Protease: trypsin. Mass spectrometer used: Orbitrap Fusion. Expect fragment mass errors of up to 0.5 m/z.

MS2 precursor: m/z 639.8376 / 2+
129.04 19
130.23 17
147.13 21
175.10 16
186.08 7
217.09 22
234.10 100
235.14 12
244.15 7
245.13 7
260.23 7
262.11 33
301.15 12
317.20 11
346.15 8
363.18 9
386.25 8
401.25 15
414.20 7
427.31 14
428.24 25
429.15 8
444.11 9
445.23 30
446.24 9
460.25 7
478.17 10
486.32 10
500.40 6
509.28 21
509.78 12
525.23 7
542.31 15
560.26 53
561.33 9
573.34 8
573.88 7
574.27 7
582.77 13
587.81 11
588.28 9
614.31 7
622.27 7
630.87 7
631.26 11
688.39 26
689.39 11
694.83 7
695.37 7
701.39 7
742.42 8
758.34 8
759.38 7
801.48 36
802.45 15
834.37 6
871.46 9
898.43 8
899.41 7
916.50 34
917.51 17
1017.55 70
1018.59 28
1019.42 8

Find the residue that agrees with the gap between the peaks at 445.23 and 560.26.
The separation is 115.03, consistent with aspartate (D) at residue mass 115.03.

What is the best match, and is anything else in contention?
NFTDLKDQGLK
Confidence: 99%
Other possibilities: none

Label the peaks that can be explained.
129.04	y(1)-H2O
147.13	y(1)
234.10	a(2)
244.15	b(2)-H2O
260.23	y(2)
262.11	b(2)
317.20	y(3)
346.15	b(3)-NH3
363.18	b(3)
401.25	y(7)^2
427.31	y(4)-H2O
428.24	y(4)-NH3
429.15	y(4)-NH3 isotope
445.23	y(4)
446.24	y(4) isotope
460.25	b(4)-H2O
478.17	b(4)
500.40	y(9)-H2O^2
509.28	y(9)^2
542.31	y(5)-H2O
560.26	y(5)
561.33	y(5) isotope
573.34	b(5)-H2O
573.88	y(10)-H2O^2
582.77	y(10)^2
630.87	parent-H2O^2
688.39	y(6)
689.39	y(6) isotope
701.39	b(6)-H2O
801.48	y(7)
802.45	y(7) isotope
834.37	b(7)
916.50	y(8)
917.51	y(8) isotope
1017.55	y(9)
1018.59	y(9) isotope

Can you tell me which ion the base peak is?
At m/z 234.10: a(2), corresponding to the first 2 residues (NF), charge 1+, minus CO.

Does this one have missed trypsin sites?
No cut occurred after K6, so the count is 1.

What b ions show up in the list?
b2, b3, b4 and b7.